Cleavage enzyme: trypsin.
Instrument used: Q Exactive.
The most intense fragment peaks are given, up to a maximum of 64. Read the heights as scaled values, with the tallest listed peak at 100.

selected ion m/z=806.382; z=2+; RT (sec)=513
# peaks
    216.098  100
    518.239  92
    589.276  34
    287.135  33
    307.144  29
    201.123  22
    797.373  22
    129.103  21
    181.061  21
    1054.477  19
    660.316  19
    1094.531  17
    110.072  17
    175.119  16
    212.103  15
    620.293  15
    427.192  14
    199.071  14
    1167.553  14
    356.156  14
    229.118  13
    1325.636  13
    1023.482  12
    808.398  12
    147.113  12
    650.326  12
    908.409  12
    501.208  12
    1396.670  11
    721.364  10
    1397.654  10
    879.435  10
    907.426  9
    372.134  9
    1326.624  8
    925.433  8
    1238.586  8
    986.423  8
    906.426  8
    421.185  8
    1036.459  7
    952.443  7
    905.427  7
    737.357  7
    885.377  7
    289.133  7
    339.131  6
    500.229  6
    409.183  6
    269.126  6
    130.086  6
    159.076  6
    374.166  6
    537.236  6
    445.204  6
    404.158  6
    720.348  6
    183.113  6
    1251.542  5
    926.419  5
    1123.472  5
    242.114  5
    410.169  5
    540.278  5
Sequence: SQASALEQHAAPNC(cam)K (0.99)
Formula: C65H106N22O24S
Matched intensity: 72%
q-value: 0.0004
Matched peaks: y1 +K (147.11), y2 +C(cam) (307.14), y3 +N (421.19), y4 +P (518.24), y5 +A (589.28), y6 +A (660.32), y7 +H (797.37), y8 +Q (925.43), y9 +E (1054.48), y10 +L (1167.55), y11 +A (1238.59), y12 +S (1325.64), y13 +A (1396.67), b2 +SQ (216.10), b3 +A (287.14), b4 +S (374.17), b5 +A (445.20), b9 (952.44), b10 +A (1023.48), b11 +A (1094.53), y1-H2O (129.10), y1-NH3 (130.09), y2-H2O (289.13), y3-NH3 (404.16), y4-H2O (500.23), y4-NH3 (501.21), y8-NH3 (908.41), y9-H2O (1036.46), b2-NH3 (199.07), b3-H2O (269.13), b4-H2O (356.16), b5-H2O (427.19), b6-H2O (540.28), internal AS (159.08), internal PN (212.10), internal PNC(cam) (372.13), Imm-H (110.07)